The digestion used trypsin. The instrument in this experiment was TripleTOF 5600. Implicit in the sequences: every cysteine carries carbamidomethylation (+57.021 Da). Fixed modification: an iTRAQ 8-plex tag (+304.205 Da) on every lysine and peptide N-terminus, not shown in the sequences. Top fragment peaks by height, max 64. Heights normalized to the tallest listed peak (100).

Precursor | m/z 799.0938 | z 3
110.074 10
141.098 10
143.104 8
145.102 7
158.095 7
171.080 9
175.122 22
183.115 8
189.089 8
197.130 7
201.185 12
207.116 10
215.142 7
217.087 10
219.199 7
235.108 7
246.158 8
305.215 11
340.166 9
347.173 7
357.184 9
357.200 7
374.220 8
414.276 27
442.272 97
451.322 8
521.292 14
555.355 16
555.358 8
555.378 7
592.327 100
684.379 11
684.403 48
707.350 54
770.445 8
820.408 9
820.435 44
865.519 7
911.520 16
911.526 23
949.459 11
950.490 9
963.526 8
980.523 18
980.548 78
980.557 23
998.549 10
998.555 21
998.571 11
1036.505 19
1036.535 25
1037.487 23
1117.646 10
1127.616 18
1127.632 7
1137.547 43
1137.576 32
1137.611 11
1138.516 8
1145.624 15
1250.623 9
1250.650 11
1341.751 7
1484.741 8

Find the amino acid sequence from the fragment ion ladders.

The precursor at m/z 799.0938, charge 3+, has a neutral mass of 2394.260 Da.

In the y series, reading runs from the C-terminus and begins at water plus a proton (19.018):
y1 175.122: +156.104 = R
y2 246.158: +71.036 = A
y3 374.220: +128.062 = Q
y4 521.292: +147.072 = F
y5 592.327: +71.035 = A
y6 707.350: +115.023 = D
y7 820.435: +113.085 = L/I
y8 949.459: +129.024 = E
y9 1036.505: +87.046 = S
y10 1137.547: +101.042 = T
y11 1250.650: +113.103 = L/I
y13 1484.741: +234.091 = a mass that would fit A + Y, or F + S
Subtracting the last y ion from MH+: 910.53 = residues left unassigned

b ladder, read from the N-terminal end, beginning with a proton (1.007):
b1 442.272: +441.265 = H with the terminal +304.21
b2 555.355: +113.083 = L/I
b3 684.403: +129.048 = E
b5 911.526: +227.123 = a mass that would fit A + R, or L/I + N, or Q + V
b6 998.555: +87.029 = S
b7 1145.624: +147.069 = F

Reading, N- to C-terminus: HLE<gap 227.123>SFLTSELDAFQAR (unresolved stretches are given as masses). L = Leu or Ile.

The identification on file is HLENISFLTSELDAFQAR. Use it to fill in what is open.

NI weighs 227.127, for the gap of 227.123.
The peptide's calculated mass is 2394.249 Da.

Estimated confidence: confident, 99%
Marked peaks:
175.122 → y1
246.158 → y2
374.220 → y3
521.292 → y4
592.327 → y5
707.350 → y6
820.435 → y7
949.459 → y8
1036.505 → y9
1137.547 → y10
1250.650 → y11
1484.741 → y13
442.272 → b1
555.355 → b2
684.403 → b3
911.526 → b5
998.555 → b6
1145.624 → b7
158.095 → y1-NH3
357.184 → y3-NH3
980.548 → b6-H2O
1127.616 → b7-H2O
1341.751 → b9-H2O
414.276 → a1
189.089 → int TS
235.108 → int SF
347.173 → int AFQ
110.074 → H immonium
305.215 → whole tag